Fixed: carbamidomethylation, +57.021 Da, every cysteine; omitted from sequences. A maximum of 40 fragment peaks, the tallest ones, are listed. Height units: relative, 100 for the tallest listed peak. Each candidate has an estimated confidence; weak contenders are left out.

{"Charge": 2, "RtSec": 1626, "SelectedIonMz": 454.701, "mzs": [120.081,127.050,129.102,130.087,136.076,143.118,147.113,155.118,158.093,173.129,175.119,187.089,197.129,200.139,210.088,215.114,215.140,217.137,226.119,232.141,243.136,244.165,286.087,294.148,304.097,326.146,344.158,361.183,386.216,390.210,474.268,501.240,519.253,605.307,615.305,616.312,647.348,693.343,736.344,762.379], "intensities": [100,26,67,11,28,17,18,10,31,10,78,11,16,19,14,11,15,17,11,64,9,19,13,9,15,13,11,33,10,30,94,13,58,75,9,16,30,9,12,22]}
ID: GDMMIEGR - confident
Chemical formula: C35H61N11O13S2
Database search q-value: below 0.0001
Source protein: NADH dehydrogenase (ndh, B4EVE9)
Species: Proteus mirabilis
Precursor neutral mass: 907.387 Da
Order not shown by the fragments: G1-D2
Matched peaks: 158.093 y1-NH3, 175.119 y1, 215.114 y2-NH3, 215.140 internal IE-CO, 232.141 y2, 243.136 internal IE, 286.087 b3-H2O, 304.097 b3, 344.158 y3-NH3, 361.183 y3, 474.268 y4, 605.307 y5, 736.344 y6

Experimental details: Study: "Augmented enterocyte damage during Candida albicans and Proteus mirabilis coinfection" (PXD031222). The study's record names Candida albicans and Proteus mirabilis HI4320. Sample details: strain: HI4320; medium: KBM cell culture medium; treatment: none (unconditioned medium); time: 5 h. Proteolysis: trypsin. Measured on Q Exactive HF.